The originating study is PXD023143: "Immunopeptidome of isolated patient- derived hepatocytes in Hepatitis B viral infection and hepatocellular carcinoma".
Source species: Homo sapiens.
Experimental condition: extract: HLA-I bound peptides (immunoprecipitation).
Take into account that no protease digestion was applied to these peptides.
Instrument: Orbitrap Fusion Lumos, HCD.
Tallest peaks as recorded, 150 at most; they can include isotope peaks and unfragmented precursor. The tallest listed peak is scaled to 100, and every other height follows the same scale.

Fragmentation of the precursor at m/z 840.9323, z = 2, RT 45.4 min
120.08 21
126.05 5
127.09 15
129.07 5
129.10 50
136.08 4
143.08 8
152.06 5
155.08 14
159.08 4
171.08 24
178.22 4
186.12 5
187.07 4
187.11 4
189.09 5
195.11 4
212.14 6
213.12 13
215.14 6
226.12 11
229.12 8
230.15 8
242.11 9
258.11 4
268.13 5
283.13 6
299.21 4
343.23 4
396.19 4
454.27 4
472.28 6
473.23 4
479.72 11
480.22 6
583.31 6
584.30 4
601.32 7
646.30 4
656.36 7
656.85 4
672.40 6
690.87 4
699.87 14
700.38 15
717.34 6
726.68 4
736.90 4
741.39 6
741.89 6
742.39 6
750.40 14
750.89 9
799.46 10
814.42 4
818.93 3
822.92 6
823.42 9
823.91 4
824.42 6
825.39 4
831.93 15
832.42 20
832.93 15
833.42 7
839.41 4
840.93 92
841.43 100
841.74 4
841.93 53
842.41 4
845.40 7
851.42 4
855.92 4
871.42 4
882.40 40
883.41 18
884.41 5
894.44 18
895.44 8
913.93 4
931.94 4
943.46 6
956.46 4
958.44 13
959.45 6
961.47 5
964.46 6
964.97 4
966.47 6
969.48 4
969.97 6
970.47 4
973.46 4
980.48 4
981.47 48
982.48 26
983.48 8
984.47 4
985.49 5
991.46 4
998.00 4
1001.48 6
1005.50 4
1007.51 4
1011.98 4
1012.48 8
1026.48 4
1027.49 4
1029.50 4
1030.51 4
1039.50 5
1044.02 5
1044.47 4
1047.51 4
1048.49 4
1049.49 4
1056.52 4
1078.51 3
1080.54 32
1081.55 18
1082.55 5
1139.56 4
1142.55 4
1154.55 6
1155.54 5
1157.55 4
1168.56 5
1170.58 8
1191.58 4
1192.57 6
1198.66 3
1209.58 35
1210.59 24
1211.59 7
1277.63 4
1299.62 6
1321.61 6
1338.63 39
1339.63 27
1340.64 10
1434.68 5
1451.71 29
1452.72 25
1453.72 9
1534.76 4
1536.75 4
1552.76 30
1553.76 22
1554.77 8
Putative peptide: KTIEEVVGRANNSTY (secure, 99%)
Modifications: none | Formula: C71H117N21O26 | Monoisotopic mass: 1679.8479 Da | Bond coverage: 11 of 14 | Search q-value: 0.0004 | Taxon: Homo sapiens
Peaks accounted for: 841.43 [prec++ isotope], 840.93 [prec++], 841.93 [prec++ 2nd isotope], 981.47 [y(9)+], 882.40 [y(8)+], 1338.63 [y(12)+], 1209.58 [y(11)+], 1080.54 [y(10)+], 1552.76 [y(14)+], 1451.71 [y(13)+], 1339.63 [y(12)+ isotope], 982.48 [y(9)+ isotope], 1452.72 [y(13)+ isotope], 1210.59 [y(11)+ isotope], 171.08 [ST-H2O internal], 1553.76 [y(14)+ isotope], 832.42 [prec-NH3++], 883.41 [y(8)+ isotope], 1081.55 [y(10)+ isotope], 832.93 [prec-NH3++ isotope], 700.38 [b(6)+], 831.93 [prec-H2O++], 750.40 [b(14)++], 699.87 [b(13)++], 213.12 [b(2)-NH3+], 799.46 [b(7)+], 1340.64 [y(12)+ 2nd isotope], 750.89 [b(14)++ isotope], 1453.72 [y(13)+ 2nd isotope], 983.48 [y(9)+ 2nd isotope], 229.12 [EV internal], 1554.77 [y(14)+ 2nd isotope], 230.15 [b(2)+], 833.42 [prec-NH3++ 2nd isotope], 1211.59 [y(11)+ 2nd isotope], 656.36 [b(12)++], 601.32 [b(5)+], 583.31 [b(5)-H2O+], 1192.57 [y(11)-NH3+], 741.39 [b(14)-H2O++], 742.39 [b(14)-H2O++ 2nd isotope], 672.40 [a(6)+], 215.14 [TI internal], 212.14 [b(2)-H2O+], 741.89 [b(14)-H2O++ isotope], 472.28 [b(4)+], 283.13 [y(2)+], 1434.68 [y(13)-NH3+], 884.41 [y(8)+ 2nd isotope], 1082.55 [y(10)+ 2nd isotope], 189.09 [ST internal], 825.39 [y(7)+], 454.27 [b(4)-H2O+], 473.23 [TIEE internal], 1534.76 [y(14)-H2O+], 690.87 [b(13)-H2O++], 343.23 [b(3)+], 1191.58 [y(11)-H2O+], 656.85 [b(12)++ isotope], 136.08 [imm. Y], 984.47 [y(9)+ 3rd isotope]